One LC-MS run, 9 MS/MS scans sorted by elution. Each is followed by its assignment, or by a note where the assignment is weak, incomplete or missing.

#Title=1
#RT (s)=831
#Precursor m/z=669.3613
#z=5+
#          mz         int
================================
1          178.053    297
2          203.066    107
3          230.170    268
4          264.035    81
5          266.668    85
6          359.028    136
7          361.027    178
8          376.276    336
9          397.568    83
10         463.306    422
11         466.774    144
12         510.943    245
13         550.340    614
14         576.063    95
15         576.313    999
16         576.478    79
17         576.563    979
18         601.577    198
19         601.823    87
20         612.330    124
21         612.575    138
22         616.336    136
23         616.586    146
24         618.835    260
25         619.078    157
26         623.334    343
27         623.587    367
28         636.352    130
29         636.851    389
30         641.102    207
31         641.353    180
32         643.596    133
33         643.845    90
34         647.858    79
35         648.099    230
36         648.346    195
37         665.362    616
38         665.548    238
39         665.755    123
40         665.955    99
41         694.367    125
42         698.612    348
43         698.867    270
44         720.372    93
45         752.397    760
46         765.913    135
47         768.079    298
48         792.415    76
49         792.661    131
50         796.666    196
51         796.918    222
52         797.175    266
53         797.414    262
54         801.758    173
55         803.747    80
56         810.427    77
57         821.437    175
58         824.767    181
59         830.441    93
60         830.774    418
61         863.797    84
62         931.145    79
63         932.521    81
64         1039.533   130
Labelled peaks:
  376.276 y1 +K[TMT6plex]
  463.306 y2 +S
  550.340 y3 +S
  665.362 y4 +D
  752.397 y5 +S
  1039.533 y8 +TSV
  803.747 y18³⁺
  466.774 b4²⁺
  765.913 b9²⁺
  510.943 b9³⁺
  768.079 b14³⁺
  801.758 b15³⁺ +T
  830.774 b16³⁺ +S
  863.797 b17³⁺ +V
  931.145 b19³⁺ +SD
  266.668 y3-H2O²⁺
  648.346 y4-NH3
  665.548 precursor-NH3⁵⁺
  230.170 cleaved tag
Call: [TMT6plex]-K[TMT6plex]SEETRPEDMK[TMT6plex]PADTSVSDSSK[TMT6plex] isolated at M+2
How sure: strong
Mods: a TMT 6/10/11-plex tag on the N-terminus, a TMT 6/10/11-plex tag on K1, a TMT 6/10/11-plex tag on K11 and a TMT 6/10/11-plex tag on K22
Residues the ladder does not order: K1-E4, T5-D9, M10-D14

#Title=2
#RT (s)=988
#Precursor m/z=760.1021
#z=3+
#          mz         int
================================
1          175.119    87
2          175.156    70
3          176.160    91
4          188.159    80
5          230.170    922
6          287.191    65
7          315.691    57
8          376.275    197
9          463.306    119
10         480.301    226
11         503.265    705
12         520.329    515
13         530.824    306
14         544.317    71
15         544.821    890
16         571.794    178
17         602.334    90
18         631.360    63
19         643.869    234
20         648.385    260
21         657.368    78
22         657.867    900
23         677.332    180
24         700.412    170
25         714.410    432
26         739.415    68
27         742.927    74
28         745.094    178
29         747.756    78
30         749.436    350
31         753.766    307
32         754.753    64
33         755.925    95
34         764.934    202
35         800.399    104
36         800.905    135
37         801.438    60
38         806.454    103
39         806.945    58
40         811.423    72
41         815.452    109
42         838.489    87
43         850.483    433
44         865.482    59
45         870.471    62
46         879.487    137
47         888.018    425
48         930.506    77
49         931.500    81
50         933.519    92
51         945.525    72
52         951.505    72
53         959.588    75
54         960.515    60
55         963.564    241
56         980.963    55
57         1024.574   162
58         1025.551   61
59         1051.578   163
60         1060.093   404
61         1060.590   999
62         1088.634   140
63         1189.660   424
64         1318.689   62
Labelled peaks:
  376.275 y1 +K[TMT6plex]
  463.306 y2 +S
  520.329 y3 +G
  648.385 y4 +Q
  749.436 y5 +T
  850.483 y6 +T
  963.564 y7 +I
  1189.660 y9 +PE
  838.489 y11²⁺ +K[TMT6plex]E
  888.018 y12²⁺ +V
  945.525 y13²⁺ +D
  287.191 b1 +[TMT6plex]-G
  503.265 b3 +TD
  602.334 b4 +V
  959.588 b5 +K[TMT6plex]
  480.301 b5²⁺
  1088.634 b6 +E
  544.821 b6²⁺
  657.867 b8²⁺ +PE
  714.410 b9²⁺ +I
  764.934 b10²⁺ +T
  815.452 b11²⁺ +T
  879.487 b12²⁺ +Q
  951.505 b14²⁺ +GS
  631.360 y4-NH3
  315.691 y4-H2O²⁺
  755.925 b10-H2O²⁺
  806.454 b11-H2O²⁺
  806.945 b11-NH3²⁺
  753.766 precursor-H2O³⁺
  230.170 cleaved tag
Call: [TMT6plex]-GTDVK[TMT6plex]EPEITTQGSK[TMT6plex] isolated at M+1
How sure: very strong
Mods: a TMT 6/10/11-plex tag on the N-terminus, a TMT 6/10/11-plex tag on K5 and a TMT 6/10/11-plex tag on K15
Residues the ladder does not order: P7-E8

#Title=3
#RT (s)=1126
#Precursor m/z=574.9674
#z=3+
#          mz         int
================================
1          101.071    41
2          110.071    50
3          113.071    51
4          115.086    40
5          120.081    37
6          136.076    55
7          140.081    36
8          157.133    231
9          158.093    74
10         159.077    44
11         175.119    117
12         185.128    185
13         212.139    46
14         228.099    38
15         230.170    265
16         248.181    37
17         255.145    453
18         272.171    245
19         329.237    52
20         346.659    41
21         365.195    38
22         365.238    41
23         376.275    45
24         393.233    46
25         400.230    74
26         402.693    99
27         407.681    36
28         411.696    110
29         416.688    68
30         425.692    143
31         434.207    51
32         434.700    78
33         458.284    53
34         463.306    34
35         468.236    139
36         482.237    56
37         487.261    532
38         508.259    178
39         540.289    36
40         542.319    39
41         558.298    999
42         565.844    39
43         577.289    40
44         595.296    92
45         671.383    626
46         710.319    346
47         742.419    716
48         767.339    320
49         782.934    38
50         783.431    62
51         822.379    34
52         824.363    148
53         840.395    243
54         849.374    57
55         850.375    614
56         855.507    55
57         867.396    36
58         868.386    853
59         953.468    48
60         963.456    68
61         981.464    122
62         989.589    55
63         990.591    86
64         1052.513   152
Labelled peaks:
  175.119 y1 +R
  272.171 y2 +P
  400.230 y3 +Q
  487.261 y4 +S
  558.298 y5 +A
  671.383 y6 +I
  742.419 y7 +A
  855.507 y8 +I
  393.233 b1 +[TMT6plex]-Y
  508.259 b2 +N[Deamidated]
  595.296 b3 +S
  710.319 b4 +D
  767.339 b5 +G
  868.386 b6 +T
  981.464 b7 +I
  1052.513 b8 +A
  158.093 y1-NH3
  255.145 y2-NH3
  540.289 y5-H2O
  850.375 b6-H2O
  963.456 b7-H2O
  365.238 a1
  840.395 a6
  157.133 int. IA-CO
  159.077 int. GT
  185.128 int. IA
  101.071 imm. Q
  136.076 imm. Y
  230.170 cleaved tag
Call: [TMT6plex]-YN[Deamidated]SDGTIAIASQPR
How sure: very strong
Mods: a TMT 6/10/11-plex tag on the N-terminus and deamidation on N2
Error: +1.0 ppm
Residues the ladder does not order: none

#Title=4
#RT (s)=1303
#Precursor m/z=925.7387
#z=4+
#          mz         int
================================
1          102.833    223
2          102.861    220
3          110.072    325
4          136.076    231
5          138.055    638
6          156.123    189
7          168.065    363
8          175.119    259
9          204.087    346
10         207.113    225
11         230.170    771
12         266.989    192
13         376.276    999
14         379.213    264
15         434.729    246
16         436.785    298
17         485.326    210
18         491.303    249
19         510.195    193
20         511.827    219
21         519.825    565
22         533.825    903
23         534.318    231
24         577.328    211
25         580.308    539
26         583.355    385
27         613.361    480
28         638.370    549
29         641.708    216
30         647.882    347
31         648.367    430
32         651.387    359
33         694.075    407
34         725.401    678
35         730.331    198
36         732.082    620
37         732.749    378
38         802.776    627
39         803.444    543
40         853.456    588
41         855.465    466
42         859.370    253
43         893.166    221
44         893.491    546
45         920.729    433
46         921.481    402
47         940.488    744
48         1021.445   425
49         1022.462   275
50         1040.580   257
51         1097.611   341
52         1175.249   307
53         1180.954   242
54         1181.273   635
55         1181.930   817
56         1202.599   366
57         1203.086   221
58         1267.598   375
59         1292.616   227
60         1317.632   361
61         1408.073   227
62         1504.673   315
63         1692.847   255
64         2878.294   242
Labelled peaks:
  175.119 y1 +R
  580.308 y4 +EYL
  1021.445 y7 +YYD
  1292.616 y10 +TGL
  1504.673 y12 +PD
  1202.599 y18²⁺
  436.785 b4²⁺
  533.825 b6²⁺ +GH
  583.355 b7²⁺ +V
  647.882 b8²⁺ +E
  613.361 b11³⁺ +GEK[TMT6plex]
  694.075 b13³⁺ +IE
  1097.611 b14²⁺ +N
  732.082 b14³⁺
  802.776 b16³⁺ +PD
  855.465 b18³⁺ +TG
  893.166 b19³⁺ +L
  920.729 precursor-H2O⁴⁺
  110.072 imm. H
  136.076 imm. Y
  230.170 cleaved tag
Call: [TMT6plex]-VK[TMT6plex]GEGHVEGEK[TMT6plex]IENPDTGLYYDEYLR isolated at M+2
How sure: strong
Mods: a TMT 6/10/11-plex tag on the N-terminus, a TMT 6/10/11-plex tag on K2 and a TMT 6/10/11-plex tag on K11
Residues the ladder does not order: V1-E4, G5-H6, G9-K11, I12-E13, P15-D16, T17-G18, Y20-D22, E23-L25

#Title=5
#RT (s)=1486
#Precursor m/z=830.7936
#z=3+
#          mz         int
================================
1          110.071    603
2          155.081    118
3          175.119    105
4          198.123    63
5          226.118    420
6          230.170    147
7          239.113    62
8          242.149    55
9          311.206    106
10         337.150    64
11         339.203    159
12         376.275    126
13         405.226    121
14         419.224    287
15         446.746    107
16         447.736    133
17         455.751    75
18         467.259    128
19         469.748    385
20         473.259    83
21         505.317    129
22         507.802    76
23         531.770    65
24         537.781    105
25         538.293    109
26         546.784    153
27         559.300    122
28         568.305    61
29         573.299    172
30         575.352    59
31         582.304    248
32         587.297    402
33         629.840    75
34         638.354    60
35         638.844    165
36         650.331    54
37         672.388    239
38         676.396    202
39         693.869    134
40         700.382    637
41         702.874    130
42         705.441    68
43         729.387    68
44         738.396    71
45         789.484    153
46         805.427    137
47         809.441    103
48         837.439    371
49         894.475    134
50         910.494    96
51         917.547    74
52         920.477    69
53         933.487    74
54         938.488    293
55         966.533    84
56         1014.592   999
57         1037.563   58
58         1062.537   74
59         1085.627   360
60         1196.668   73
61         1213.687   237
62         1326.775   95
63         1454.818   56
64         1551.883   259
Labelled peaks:
  175.119 y1 +R
  575.352 y5
  676.396 y6 +T
  789.484 y7 +L
  917.547 y8 +Q
  1014.592 y9 +P
  507.802 y9²⁺
  1085.627 y10 +A
  1213.687 y11 +Q
  1326.775 y12 +L
  1454.818 y14 +GA
  1551.883 y15 +P
  473.259 b2 +[TMT6plex]-NE
  587.297 b3 +N
  700.382 b4 +I
  837.439 b5 +H
  419.224 b5²⁺
  938.488 b6 +T
  469.748 b6²⁺
  546.784 b8²⁺ +PG
  582.304 b9²⁺ +A
  638.844 b10²⁺ +L
  702.874 b11²⁺ +Q
  738.396 b12²⁺ +A
  1196.668 y11-NH3
  920.477 b6-H2O
  537.781 b8-H2O²⁺
  573.299 b9-H2O²⁺
  629.840 b10-H2O²⁺
  693.869 b11-H2O²⁺
  729.387 b12-H2O²⁺
  559.300 a3
  672.388 a4
  809.441 a5
  910.494 a6
  155.081 int. PG
  198.123 int. PQ-CO
  226.118 int. PQ
  239.113 int. HT
  242.149 int. LQ
  339.203 int. PQL
  467.259 int. PGALQ
  110.071 imm. H
  230.170 cleaved tag
Call: [TMT6plex]-NENIHTPGALQAPQLTSTVLR isolated at M+1
How sure: very strong
Mods: a TMT 6/10/11-plex tag on the N-terminus
Residues the ladder does not order: N1-E2, S17-L20

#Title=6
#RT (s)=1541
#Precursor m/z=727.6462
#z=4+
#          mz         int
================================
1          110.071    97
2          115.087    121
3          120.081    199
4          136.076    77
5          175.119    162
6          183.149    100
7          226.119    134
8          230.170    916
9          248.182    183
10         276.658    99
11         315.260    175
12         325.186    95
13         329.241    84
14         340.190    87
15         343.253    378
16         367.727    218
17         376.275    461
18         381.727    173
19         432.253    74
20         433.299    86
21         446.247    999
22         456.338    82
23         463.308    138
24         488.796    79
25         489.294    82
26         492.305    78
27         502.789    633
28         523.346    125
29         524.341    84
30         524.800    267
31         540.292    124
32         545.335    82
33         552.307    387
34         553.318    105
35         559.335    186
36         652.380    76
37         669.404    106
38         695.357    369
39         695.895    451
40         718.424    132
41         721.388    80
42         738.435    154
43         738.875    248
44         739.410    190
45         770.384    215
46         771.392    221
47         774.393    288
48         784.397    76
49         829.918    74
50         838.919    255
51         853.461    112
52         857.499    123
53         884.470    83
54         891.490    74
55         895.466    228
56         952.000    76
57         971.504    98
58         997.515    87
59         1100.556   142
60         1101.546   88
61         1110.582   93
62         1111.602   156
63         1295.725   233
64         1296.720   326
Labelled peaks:
  175.119 y1 +R
  524.800 y7²⁺
  695.357 y10²⁺ +PED
  738.875 y11²⁺ +S
  774.393 y12²⁺ +A
  838.919 y13²⁺ +E
  895.466 y14²⁺ +L
  952.000 y15²⁺ +L
  552.307 b3 +[TMT6plex]-QGH
  276.658 b3²⁺
  325.186 b4²⁺ +P
  381.727 b5²⁺ +L
  891.490 b6 +E
  446.247 b6²⁺
  502.789 b7²⁺ +L
  559.335 b8²⁺ +L
  829.918 y13-H2O²⁺
  110.071 imm. H
  230.170 cleaved tag
Call: [TMT6plex]-QGHPLELLLEASPEDATSEQK[TMT6plex]R isolated at M+1
How sure: very strong
Mods: a TMT 6/10/11-plex tag on the N-terminus and a TMT 6/10/11-plex tag on K21
Residues the ladder does not order: Q1-H3, P13-D15, A16-K21

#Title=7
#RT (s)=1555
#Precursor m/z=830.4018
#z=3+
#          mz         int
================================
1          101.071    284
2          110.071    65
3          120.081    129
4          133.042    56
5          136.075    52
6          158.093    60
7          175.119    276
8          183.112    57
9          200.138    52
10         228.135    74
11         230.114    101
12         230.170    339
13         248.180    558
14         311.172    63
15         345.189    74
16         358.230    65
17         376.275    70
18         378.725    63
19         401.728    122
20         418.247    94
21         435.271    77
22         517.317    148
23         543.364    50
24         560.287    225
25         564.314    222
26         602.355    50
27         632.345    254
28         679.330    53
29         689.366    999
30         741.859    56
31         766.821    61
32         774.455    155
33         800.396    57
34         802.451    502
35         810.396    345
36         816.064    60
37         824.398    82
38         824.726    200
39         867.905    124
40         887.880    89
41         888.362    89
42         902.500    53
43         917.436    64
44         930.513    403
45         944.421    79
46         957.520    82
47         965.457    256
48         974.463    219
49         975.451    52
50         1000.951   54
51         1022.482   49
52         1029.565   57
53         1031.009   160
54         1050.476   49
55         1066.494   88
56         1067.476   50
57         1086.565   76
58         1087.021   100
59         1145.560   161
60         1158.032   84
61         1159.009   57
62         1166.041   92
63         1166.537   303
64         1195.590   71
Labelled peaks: none
Call: no reliable match

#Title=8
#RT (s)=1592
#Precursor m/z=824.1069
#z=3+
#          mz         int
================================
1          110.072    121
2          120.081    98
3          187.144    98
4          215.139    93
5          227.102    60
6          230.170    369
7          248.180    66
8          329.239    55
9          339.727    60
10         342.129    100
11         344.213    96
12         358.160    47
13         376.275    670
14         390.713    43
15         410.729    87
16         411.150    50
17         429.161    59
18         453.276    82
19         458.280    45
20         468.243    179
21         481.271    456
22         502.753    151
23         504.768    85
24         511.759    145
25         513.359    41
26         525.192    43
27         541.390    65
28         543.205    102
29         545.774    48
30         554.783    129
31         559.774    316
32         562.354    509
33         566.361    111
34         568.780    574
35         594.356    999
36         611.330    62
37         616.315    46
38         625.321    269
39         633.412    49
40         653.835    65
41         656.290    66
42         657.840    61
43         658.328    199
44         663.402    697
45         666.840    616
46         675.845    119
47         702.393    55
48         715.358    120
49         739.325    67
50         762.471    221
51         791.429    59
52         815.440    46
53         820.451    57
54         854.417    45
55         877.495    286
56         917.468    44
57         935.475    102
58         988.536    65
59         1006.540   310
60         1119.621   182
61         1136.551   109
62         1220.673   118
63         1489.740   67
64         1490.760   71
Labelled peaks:
  376.275 y1 +K[TMT6plex]
  562.354 y2 +W
  663.402 y3 +T
  762.471 y4 +V
  877.495 y5 +D
  1006.540 y6 +E
  1119.621 y7 +I
  1220.673 y8 +T
  344.213 b1 +[TMT6plex]-N
  481.271 b2 +H
  594.356 b3 +L
  820.451 b5 +PE
  410.729 b5²⁺
  935.475 b6 +D
  468.243 b6²⁺
  511.759 b7²⁺ +S
  1136.551 b8 +N
  568.780 b8²⁺
  625.321 b9²⁺ +L
  675.845 b10²⁺ +T
  854.417 b13²⁺ +IED
  988.536 y6-H2O
  917.468 b6-H2O
  502.753 b7-H2O²⁺
  559.774 b8-H2O²⁺
  616.315 b9-H2O²⁺
  666.840 b10-H2O²⁺
  453.276 a2
  566.361 a3
  187.144 int. LT-CO
  215.139 int. LT
  227.102 int. PE
  342.129 int. PED
  358.160 int. IED
  429.161 int. PEDS
  543.205 int. PEDSN
  656.290 int. PEDSNL
  110.072 imm. H
  230.170 cleaved tag
Call: [TMT6plex]-NHLPEDSNLTIEDVTWK[TMT6plex] isolated at M+1
How sure: very strong
Mods: a TMT 6/10/11-plex tag on the N-terminus and a TMT 6/10/11-plex tag on K17
Residues the ladder does not order: P4-E5

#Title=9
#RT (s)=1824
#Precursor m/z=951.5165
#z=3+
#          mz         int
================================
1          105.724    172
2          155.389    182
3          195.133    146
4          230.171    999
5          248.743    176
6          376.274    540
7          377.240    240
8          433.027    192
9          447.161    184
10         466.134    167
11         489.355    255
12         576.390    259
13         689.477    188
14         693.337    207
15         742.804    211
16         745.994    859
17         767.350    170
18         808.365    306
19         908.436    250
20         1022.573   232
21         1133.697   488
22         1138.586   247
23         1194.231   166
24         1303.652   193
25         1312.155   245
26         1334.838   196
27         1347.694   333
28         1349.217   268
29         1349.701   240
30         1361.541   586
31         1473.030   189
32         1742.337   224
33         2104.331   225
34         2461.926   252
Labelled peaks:
  376.274 y1 +K[TMT6plex]
  489.355 y2 +L
  576.390 y3 +S
  689.477 y4 +L
  1133.697 y8
  745.994 y9²⁺ +K[TMT6plex]
  1022.573 y14²⁺
  377.240 b1 +[TMT6plex]-F
  693.337 b4 +SND
  808.365 b5 +D
  908.436 b12²⁺
  1138.586 b16²⁺
  230.171 cleaved tag
Call: [TMT6plex]-FSNDDSSTYDK[TMT6plex]PVTFLSLK[TMT6plex] isolated at M+1
How sure: very strong
Mods: a TMT 6/10/11-plex tag on the N-terminus, a TMT 6/10/11-plex tag on K11 and a TMT 6/10/11-plex tag on K19
Residues the ladder does not order: S2-D4, S6-D10, V13-F15

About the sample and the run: The sample was sourced from Gallus gallus. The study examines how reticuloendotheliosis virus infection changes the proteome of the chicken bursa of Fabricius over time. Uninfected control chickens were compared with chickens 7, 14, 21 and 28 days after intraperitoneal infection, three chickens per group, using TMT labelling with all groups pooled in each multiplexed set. Recorded for this sample: strain: specific-pathogen-free chicken; material: bursa of Fabricius; fraction: 8. The protease used was trypsin. Which instrument and fragmentation? Q Exactive Plus and HCD.